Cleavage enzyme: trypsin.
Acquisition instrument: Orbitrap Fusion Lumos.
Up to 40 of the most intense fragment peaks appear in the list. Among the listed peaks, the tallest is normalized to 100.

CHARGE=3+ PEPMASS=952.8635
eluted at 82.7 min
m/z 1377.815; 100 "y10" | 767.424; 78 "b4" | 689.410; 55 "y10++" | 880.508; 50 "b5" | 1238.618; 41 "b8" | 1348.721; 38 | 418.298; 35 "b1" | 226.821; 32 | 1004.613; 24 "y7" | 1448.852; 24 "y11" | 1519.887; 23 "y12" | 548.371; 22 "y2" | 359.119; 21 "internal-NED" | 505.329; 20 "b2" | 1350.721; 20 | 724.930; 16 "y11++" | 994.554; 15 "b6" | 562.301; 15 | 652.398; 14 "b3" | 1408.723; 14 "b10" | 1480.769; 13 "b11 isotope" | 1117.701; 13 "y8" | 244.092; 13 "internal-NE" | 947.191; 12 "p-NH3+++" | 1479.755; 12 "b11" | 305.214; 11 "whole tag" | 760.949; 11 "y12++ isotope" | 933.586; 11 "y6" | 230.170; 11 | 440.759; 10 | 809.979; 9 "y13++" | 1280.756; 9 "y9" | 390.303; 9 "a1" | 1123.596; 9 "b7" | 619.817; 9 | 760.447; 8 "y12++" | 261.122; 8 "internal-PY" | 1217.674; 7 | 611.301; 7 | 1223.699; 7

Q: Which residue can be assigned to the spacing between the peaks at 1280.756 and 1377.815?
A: The match is proline (P): gap 97.059, residue mass 97.053.

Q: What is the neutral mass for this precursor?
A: 2855.569 Da [(m/z − 1.00728) × 3].

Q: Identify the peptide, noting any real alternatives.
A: [TMTpro]-LSFDINEDVAAPYIATGARPK[TMTpro]
Estimated confidence: high

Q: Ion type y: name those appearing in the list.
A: y2, y6, y7, y8, y9, y10, y11, y12 and y13.

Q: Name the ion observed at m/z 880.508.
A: Ion: b5. m/z: 880.508. Corresponds to the first 5 residues (LSFDI), charge 1+.

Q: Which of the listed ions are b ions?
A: b1, b2, b3, b4, b5, b6, b7, b8, b10 and b11.